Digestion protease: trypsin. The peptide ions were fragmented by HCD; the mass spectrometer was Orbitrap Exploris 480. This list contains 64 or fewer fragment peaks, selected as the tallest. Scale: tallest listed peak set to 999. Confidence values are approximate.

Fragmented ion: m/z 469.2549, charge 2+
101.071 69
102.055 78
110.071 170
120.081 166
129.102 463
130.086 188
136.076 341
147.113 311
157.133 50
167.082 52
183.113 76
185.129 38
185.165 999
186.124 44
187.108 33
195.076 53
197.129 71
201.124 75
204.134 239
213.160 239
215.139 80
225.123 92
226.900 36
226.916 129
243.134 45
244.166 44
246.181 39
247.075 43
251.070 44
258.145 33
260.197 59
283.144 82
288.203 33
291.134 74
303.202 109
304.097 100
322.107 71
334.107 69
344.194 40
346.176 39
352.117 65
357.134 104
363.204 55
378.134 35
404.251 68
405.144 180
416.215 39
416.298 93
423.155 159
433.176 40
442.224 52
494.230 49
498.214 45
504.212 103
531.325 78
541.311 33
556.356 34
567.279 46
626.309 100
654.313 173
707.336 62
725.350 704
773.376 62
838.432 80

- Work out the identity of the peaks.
  - 147.113: y1
- 204.134: y2
- 303.202: y3
- 404.251: y4
- 567.279: y5
- 654.313: y6
- 725.350: y7
- 838.432: y8
- 213.160: b2
- 129.102: y1-H2O
- 130.086: y1-NH3
- 186.124: y2-H2O
- 187.108: y2-NH3
- 707.336: y7-H2O
- 185.165: a2
- 157.133: internal-IA-CO
- 183.113: internal-TV-H2O
- 185.129: internal-IA
- 201.124: internal-TV
- 251.070: internal-SM(+31.99)
- 258.145: internal-TVG
- 304.097: internal-ASM(+31.99)-H2O
- 322.107: internal-ASM(+31.99)
- 334.107: internal-SM(+31.99)T-H2O
- 352.117: internal-SM(+31.99)T
- 423.155: internal-ASM(+31.99)T

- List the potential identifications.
  VIASM(+31.99)TVGK
Confidence: probable
Alternative assignments: n/a

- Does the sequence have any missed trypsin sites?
  There are none.

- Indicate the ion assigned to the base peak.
  The ion at m/z 185.165 is a2, corresponding to the first 2 residues (VI), charge 1+, minus CO.

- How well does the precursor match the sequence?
  Calc. m/z 469.2548, error +0.2 ppm.